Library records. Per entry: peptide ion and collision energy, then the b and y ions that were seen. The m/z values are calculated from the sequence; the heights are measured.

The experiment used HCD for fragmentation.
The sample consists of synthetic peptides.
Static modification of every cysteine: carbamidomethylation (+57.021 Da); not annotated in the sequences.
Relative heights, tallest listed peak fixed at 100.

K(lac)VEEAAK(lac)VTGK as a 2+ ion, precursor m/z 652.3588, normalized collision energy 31
147.113;10 = y1
204.134;15 = y2
300.192;46 = b2
305.182;31 = y3
315.161;1 = b5(2+)
338.205;1 = y6(2+)
373.724;1 = y7(2+)
404.250;14 = y4
429.234;22 = b3
438.245;1 = y8(2+)
450.737;1 = b7(2+)
550.795;1 = b9(2+)
558.277;6 = b4
579.306;1 = b10(2+)
604.366;16 = y5
629.314;3 = b5
675.404;24 = y6
700.351;12 = b6
746.441;25 = y7
875.483;30 = y8
900.467;4 = b7
999.536;1 = b8
1004.526;100 = y9
1103.594;18 = y10

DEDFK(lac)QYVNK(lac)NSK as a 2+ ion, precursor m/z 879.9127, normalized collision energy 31
147.113;47 = y1
234.145;24 = y2
245.077;36 = b2
348.188;54 = y3
360.104;100 = b3
507.172;40 = b4
548.304;42 = y4
606.264;2 = b9(2+)
626.830;3 = y9(2+)
662.347;80 = y5
700.364;8 = y10(2+)
707.288;19 = b5
761.415;45 = y6
835.347;6 = b6
924.479;68 = y7
1052.537;59 = y8
1097.479;10 = b8
1211.521;3 = b9
1252.653;34 = y9
1399.722;5 = y10
1514.749;5 = y11

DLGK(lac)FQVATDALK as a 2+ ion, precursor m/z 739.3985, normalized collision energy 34
147.113;18 = y1
229.118;45 = b2
260.197;12 = y2
286.140;11 = b3
331.234;16 = y3
446.261;13 = y4
486.256;15 = b4
547.309;24 = y5
596.832;1 = y10(2+)
618.346;53 = y6
633.324;4 = b5
717.414;42 = y7
761.383;2 = b6
845.473;36 = y8
860.451;2 = b7
992.541;100 = y9
1192.657;4 = y10
1249.679;19 = y11

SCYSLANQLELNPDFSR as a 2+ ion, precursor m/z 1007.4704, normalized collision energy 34
175.119;100 = y1
248.070;10 = b2
262.151;10 = y2
409.219;8 = y3
524.246;7 = y4
621.299;9 = y5
735.342;11 = y6
848.426;8 = y7
977.469;13 = y8
1332.654;13 = y11
1403.691;12 = y12

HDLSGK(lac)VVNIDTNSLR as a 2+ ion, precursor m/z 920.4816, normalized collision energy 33
175.119;28 = y1
253.093;100 = b2
288.203;7 = y2
366.177;31 = b3
375.235;7 = y3
453.209;14 = b4
510.231;8 = b5
590.326;48 = y5
705.353;19 = y6
710.347;40 = b6
809.415;30 = b7
818.437;13 = y7
908.484;14 = b8
932.480;42 = y8
1022.527;9 = b9
1031.548;60 = y9
1130.616;52 = y10
1250.638;7 = b11
1330.733;17 = y11
1387.754;41 = y12
1474.786;64 = y13
1587.870;56 = y14
1702.897;25 = y15

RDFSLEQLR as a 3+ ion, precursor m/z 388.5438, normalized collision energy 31
144.605;1 = y2(2+)
175.119;44 = y1
208.634;1 = y3(2+)
272.135;24 = b2
288.203;26 = y2
329.698;2 = y5(2+)
373.214;1 = y6(2+)
374.685;1 = b6(2+)
416.262;64 = y3
419.204;28 = b3
504.261;1 = y8(2+)
506.236;89 = b4
545.304;100 = y4
619.320;39 = b5
658.388;12 = y5
745.420;1 = y6
748.362;3 = b6
876.421;1 = b7

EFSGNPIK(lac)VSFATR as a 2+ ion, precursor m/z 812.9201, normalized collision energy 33
175.119;6 = y1
276.167;4 = y2
277.118;4 = b2
347.204;5 = y3
364.150;1 = b3
494.272;6 = y4
497.290;2 = y8(2+)
535.215;3 = b5
545.816;18 = y9(2+)
581.304;31 = y5
680.373;33 = y6
880.489;43 = y7
993.573;11 = y8
1090.625;100 = y9
1204.668;8 = y10
1261.690;9 = y11
1348.722;14 = y12

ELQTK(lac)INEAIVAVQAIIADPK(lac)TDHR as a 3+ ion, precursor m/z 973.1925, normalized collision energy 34
175.119;11 = y1
243.134;6 = b2
312.178;46 = y2
371.193;8 = b3
413.214;10 = y6(2+)
427.205;2 = y3
472.240;2 = b4
506.246;2 = y8(2+)
514.767;2 = b8(2+)
528.253;3 = y4
550.285;4 = b9(2+)
606.827;3 = b10(2+)
656.361;5 = b11(2+)
672.356;7 = b5
768.412;2 = y13(2+)
785.440;2 = b6
825.421;100 = y6
940.448;16 = y7
1011.485;24 = y8
1099.563;7 = b9
1123.611;2 = y20(2+)
1124.569;32 = y9
1212.647;4 = b10
1237.654;20 = y10
1308.691;23 = y11
1311.715;3 = b11
1436.749;18 = y12
1535.818;9 = y13
1606.855;9 = y14
1705.923;4 = y15

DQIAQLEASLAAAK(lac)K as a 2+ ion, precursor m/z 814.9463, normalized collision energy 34
147.113;4 = y1
244.093;100 = b2
347.229;18 = y2
357.177;32 = b3
418.266;15 = y3
428.214;13 = b4
489.303;18 = y4
537.314;1 = y10(2+)
556.273;4 = b5
560.340;15 = y5
669.357;5 = b6
673.424;7 = y6
760.456;15 = y7
798.399;1 = b7
831.493;20 = y8
869.436;1 = b8
960.536;29 = y9
1073.620;28 = y10
1140.589;1 = b11
1201.679;13 = y11
1272.716;27 = y12
1385.800;5 = y13

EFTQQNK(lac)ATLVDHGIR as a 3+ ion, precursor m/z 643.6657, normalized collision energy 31
175.119;58 = y1
241.645;15 = y4(2+)
277.118;36 = b2
288.203;45 = y2
299.159;20 = y5(2+)
345.224;29 = y3
348.693;15 = y6(2+)
378.166;4 = b3
405.235;25 = y7(2+)
455.759;24 = y8(2+)
482.283;100 = y4
491.277;39 = y9(2+)
560.767;3 = b9(2+)
591.336;14 = y10(2+)
597.310;92 = y5
648.357;39 = y11(2+)
696.379;67 = y6
712.386;30 = y12(2+)
724.357;1 = b12(2+)
748.326;4 = b6
776.416;11 = y13(2+)
809.463;36 = y7
821.397;3 = b14(2+)
826.939;22 = y14(2+)
910.510;71 = y8
948.442;9 = b7
981.548;74 = y9
1181.664;7 = y10
1295.707;6 = y11
1423.765;1 = y12

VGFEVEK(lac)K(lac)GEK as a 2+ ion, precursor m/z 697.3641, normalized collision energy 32
147.113;47 = y1
157.097;30 = b2
276.155;10 = y2
304.166;29 = b3
333.177;64 = y3
431.221;1 = b7(2+)
431.729;1 = y6(2+)
433.208;49 = b4
481.264;3 = y7(2+)
532.277;9 = b5
533.293;59 = y4
545.785;4 = y8(2+)
559.790;1 = b9(2+)
619.319;8 = y9(2+)
647.830;2 = y10(2+)
661.319;1 = b6
733.409;55 = y5
861.435;3 = b7
862.452;95 = y6
961.520;100 = y7
1061.551;1 = b8
1090.563;53 = y8
1118.573;1 = b9
1237.631;12 = y9
1294.652;46 = y10

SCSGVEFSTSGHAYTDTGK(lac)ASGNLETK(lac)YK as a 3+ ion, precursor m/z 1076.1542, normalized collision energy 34
147.113;28 = y1
310.176;61 = y2
392.123;25 = b4
510.292;68 = y3
611.340;95 = y4
740.383;48 = y5
853.467;21 = y6
967.509;21 = y7
1024.531;46 = y8
1111.563;100 = y9
1182.600;96 = y10
1230.580;14 = y22(2+)
1368.635;13 = y24(2+)
1439.738;20 = y12
1540.785;18 = y13
1655.812;13 = y14
1756.860;15 = y15
1919.923;18 = y16

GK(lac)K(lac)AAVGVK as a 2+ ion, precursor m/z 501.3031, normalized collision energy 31
147.113;33 = y1
246.181;6 = y2
258.145;47 = b2
300.671;1 = b5(2+)
303.203;40 = y3
350.205;1 = b6(2+)
372.734;9 = y7(2+)
378.716;1 = b7(2+)
402.271;15 = y4
428.250;1 = b8(2+)
458.261;24 = b3
472.792;14 = y8(2+)
473.308;25 = y5
529.298;4 = b4
544.345;63 = y6
600.335;5 = b5
699.404;4 = b6
744.461;100 = y7
756.425;3 = b7
855.493;1 = b8
944.578;1 = y8

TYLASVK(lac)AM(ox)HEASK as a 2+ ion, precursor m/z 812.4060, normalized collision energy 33
147.113;11 = y1
234.145;8 = y2
265.118;100 = b2
305.182;7 = y3
378.202;30 = b3
434.225;6 = y4
449.239;5 = b4
495.240;6 = y8(2+)
571.283;14 = y5
588.290;12 = y10(2+)
623.808;15 = y11(2+)
680.350;11 = y12(2+)
718.319;11 = y6
789.356;18 = y7
989.472;32 = y8
1088.541;12 = y9
1175.573;42 = y10
1246.610;27 = y11
1359.694;17 = y12